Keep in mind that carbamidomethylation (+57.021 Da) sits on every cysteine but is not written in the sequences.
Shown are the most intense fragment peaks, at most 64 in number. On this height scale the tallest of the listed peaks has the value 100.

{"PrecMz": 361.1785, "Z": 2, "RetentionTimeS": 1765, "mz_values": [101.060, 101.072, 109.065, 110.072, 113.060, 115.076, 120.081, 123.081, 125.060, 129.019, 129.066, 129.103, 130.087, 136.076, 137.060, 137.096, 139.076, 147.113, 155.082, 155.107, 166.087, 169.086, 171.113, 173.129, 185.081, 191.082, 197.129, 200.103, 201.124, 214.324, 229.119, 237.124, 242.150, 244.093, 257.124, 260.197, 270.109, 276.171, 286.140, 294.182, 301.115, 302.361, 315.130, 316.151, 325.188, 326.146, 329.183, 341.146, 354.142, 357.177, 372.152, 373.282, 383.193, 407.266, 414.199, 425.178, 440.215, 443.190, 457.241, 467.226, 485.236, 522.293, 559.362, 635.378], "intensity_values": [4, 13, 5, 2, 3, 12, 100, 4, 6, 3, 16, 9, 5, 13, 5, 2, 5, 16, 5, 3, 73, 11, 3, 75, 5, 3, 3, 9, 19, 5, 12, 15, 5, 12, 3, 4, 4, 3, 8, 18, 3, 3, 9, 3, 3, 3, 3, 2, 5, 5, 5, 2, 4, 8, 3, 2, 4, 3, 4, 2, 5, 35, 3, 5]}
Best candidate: GADIGAAF
Chance of being right: 90%
Mods: none | Bonds covered: 6 of 7 | Species: Legionella pneumophila | Observed mass: 720.342 Da | Termini: one end was not made by the enzyme | Order taken from the database: G1-A2
Fragment assignments:
- F immonium, 120.08
- y1, 166.09
- b2, 129.07
- y2, 237.12
- a2, 101.07
- b3, 244.09
- int GAA, 200.10
- int DIG, 286.14
- b6, 485.24
- int IGA, 242.15
- b4, 357.18
- a6, 457.24
- b5, 414.20
- a4, 329.18
- b6-H2O, 467.23

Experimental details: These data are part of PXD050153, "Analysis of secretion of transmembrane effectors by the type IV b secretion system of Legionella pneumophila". The sample was taken from Legionella pneumophila. Protease: trypsin. Acquisition: HCD on Q Exactive.